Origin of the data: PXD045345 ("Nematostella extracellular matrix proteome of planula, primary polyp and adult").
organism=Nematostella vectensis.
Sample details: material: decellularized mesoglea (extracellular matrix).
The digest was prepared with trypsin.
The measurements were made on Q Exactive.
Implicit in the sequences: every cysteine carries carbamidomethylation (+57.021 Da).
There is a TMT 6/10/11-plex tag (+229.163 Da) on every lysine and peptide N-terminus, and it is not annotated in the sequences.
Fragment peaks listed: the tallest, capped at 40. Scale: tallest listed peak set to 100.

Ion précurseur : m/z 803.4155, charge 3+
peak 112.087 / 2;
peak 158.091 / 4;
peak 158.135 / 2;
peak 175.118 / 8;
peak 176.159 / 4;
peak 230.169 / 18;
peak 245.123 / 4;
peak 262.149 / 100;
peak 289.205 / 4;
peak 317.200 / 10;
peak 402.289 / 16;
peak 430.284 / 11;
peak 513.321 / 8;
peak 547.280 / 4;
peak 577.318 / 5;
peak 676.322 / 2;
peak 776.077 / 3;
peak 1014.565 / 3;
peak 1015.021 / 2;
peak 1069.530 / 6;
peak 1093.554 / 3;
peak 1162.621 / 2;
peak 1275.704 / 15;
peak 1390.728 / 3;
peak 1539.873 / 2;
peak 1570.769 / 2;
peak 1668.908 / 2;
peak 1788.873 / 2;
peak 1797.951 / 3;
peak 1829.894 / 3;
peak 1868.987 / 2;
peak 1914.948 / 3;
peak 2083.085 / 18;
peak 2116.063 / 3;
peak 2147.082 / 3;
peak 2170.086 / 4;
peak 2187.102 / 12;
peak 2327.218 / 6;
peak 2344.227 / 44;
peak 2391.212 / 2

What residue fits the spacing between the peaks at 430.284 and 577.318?
That is a gap of 147.034, so it matches methionine (M) with oxidation (residue mass 147.035).

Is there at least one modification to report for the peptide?
Yes. Modification entry: oxidation on M3.

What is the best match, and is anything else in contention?
SIM(ox)PSQEDIKEEAVDSR
How sure: 0.99

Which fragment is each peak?
175.118: y1, 262.149: y2, 547.280: y5, 676.322: y6, 1162.621: y8, 1275.704: y9, 1390.728: y10, 317.200: b1, 430.284: b2, 577.318: b3, 2147.082: b15, 158.091: y1-NH3, 245.123: y2-NH3, 1914.948: y15-CH4SO, 513.321: b3-CH4SO, 1069.530: b8-CH4SO, 1539.873: b10-CH4SO, 1668.908: b11-CH4SO, 1797.951: b12-CH4SO, 1868.987: b13-CH4SO, 2083.085: b15-CH4SO, 289.205: a1, 402.289: a2, 112.087: imm R-NH3, 230.169: intact tag

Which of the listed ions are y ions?
y1, y2, y5, y6, y8, y9 and y10.